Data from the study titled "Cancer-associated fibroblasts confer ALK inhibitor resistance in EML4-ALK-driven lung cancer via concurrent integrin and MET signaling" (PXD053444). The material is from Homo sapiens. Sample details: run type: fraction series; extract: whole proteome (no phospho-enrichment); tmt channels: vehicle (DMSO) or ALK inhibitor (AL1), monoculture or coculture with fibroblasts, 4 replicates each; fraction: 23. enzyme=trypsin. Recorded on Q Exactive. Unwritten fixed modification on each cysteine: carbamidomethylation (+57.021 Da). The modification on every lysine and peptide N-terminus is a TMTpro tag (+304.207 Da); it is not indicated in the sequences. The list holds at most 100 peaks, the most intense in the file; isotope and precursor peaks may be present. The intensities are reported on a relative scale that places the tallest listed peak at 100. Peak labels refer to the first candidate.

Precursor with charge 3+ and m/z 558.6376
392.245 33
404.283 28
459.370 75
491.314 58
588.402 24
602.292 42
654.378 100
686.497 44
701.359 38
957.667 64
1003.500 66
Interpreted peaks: [(602.292, "y4"), (701.359, "y5"), (392.245, "b1"), (491.314, "b2"), (654.378, "b3"), (1003.500, "y7-NH3")]
Peptide matches:
* SVYYRVYYTR 99%
Elemental formula: C73[13C]7H117N17[15N]2O20; Precursor error: +0.7 ppm; Intensity explained: 59%; Bond coverage: 5 of 9; Measured neutral mass: 1672.891 Da; Residues whose order the peaks leave open: Y4-R5, Y7-R10